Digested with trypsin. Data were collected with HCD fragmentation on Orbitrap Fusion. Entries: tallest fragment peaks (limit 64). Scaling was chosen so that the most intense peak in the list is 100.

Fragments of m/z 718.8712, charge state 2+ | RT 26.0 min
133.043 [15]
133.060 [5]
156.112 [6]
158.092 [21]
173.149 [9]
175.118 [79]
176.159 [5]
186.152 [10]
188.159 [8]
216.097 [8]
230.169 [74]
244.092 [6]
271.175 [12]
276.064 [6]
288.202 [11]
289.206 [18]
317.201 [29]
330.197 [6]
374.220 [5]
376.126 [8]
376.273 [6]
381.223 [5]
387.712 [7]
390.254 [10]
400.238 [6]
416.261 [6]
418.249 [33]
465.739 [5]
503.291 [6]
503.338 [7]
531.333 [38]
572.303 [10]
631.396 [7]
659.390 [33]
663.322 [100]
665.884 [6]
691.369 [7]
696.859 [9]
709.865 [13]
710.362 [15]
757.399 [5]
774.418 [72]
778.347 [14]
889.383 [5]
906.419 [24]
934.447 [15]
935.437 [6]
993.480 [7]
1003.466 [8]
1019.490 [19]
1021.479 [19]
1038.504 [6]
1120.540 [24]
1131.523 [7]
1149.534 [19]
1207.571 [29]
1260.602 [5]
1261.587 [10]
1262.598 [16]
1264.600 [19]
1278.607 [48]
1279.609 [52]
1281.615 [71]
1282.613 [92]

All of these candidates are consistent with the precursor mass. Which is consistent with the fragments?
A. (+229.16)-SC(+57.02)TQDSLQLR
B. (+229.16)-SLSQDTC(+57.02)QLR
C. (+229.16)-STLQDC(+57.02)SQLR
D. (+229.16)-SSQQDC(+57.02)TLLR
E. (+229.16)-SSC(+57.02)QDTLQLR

C, sequence (+229.16)-STLQDC(+57.02)SQLR.

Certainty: almost certain, 99%
Fragment matches:
mz,ion
175.118,y1
288.202,y2
416.261,y3
503.291,y4
663.322,y5
778.347,y6
1019.490,y8
1120.540,y9
317.201,b1
418.249,b2
531.333,b3
659.390,b4
774.418,b5
934.447,b6
1021.479,b7
1149.534,b8
158.092,y1-NH3
271.175,y2-NH3
889.383,y7-NH3
400.238,b2-H2O
1003.466,b7-H2O
1131.523,b8-H2O
289.206,a1
390.254,a2
503.338,a3
631.396,a4
993.480,a7
709.865,prec-H2O²⁺
710.362,prec-NH3²⁺
216.097,int(SQ)
244.092,int(QD)
276.064,int(DC(+57.02))
376.126,int(C(+57.02)SQ)
133.043,imm. C(cam)
230.169,tag ion